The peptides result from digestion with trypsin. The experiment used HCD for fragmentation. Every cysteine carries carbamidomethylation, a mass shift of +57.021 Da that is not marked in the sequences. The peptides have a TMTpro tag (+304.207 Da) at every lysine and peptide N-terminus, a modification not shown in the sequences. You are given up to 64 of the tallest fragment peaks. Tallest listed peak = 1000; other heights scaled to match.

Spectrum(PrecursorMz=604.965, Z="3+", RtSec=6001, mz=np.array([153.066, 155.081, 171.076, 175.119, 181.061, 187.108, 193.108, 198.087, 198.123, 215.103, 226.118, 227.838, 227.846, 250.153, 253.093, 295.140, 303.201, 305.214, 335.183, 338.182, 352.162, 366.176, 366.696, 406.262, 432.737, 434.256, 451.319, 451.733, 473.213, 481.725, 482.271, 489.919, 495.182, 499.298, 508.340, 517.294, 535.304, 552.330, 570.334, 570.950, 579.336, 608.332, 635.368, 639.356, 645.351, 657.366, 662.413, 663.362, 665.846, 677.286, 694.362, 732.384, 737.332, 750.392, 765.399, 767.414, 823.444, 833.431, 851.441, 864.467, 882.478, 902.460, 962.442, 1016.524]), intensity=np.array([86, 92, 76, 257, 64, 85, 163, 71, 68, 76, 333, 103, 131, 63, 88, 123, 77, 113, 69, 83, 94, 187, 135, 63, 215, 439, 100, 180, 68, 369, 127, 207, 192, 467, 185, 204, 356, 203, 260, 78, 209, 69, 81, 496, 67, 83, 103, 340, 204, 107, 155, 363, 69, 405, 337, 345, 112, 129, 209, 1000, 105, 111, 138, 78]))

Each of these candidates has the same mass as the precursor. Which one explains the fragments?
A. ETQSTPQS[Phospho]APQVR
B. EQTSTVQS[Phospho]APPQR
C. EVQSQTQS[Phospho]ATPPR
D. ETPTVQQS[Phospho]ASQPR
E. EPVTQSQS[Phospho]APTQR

Choice A, ETQSTPQS[Phospho]APQVR.

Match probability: 99%
Annotation:
175.119 → y1+
198.123 → internal-PQ-CO
226.118 → internal-PQ
250.153 → y4++
305.214 → cleaved tag
406.262 → a1+
432.737 → y8-H3PO4++
434.256 → b1+
473.213 → y8-NH3++
481.725 → y8++
482.271 → y4-NH3+
499.298 → y4+
517.294 → b2-H2O+
535.304 → b2+
570.334 → y5+
635.368 → a3+
639.356 → y6-H3PO4+
645.351 → b3-H2O+
663.362 → b3+
732.384 → b4-H2O+
737.332 → y6+
750.392 → b4+
767.414 → y7-H3PO4+
823.444 → a5+
833.431 → b5-H2O+
851.441 → b5+
864.467 → y8-H3PO4+
962.442 → y8+